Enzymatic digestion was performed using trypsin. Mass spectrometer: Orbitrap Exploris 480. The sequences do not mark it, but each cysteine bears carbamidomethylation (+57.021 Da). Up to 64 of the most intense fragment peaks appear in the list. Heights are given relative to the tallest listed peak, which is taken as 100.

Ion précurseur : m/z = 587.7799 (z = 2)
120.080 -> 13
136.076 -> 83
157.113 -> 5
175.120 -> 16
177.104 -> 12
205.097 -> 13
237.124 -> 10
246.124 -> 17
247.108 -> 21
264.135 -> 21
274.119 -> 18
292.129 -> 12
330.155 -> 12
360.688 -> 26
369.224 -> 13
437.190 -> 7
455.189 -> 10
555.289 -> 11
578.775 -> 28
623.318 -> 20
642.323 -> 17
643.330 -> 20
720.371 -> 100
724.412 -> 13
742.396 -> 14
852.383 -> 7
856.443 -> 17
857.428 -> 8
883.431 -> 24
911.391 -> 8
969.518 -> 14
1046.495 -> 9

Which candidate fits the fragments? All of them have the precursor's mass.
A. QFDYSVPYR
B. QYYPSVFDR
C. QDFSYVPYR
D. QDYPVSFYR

QYYPSVFDR, option B. Match counts for b and y ions: 2 for A, 8 for B, 2 for C and 2 for D.

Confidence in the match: 0.99
Annotated peaks: 120.08: immonium F, 136.08: immonium Y, 175.12: y1, 264.14: a2, 274.12: b2-H2O, 292.13: b2, 360.69: y6^2, 437.19: b3-H2O, 455.19: b3, 578.78: p-H2O^2, 623.32: y5, 720.37: y6, 883.43: y7, 1046.50: y8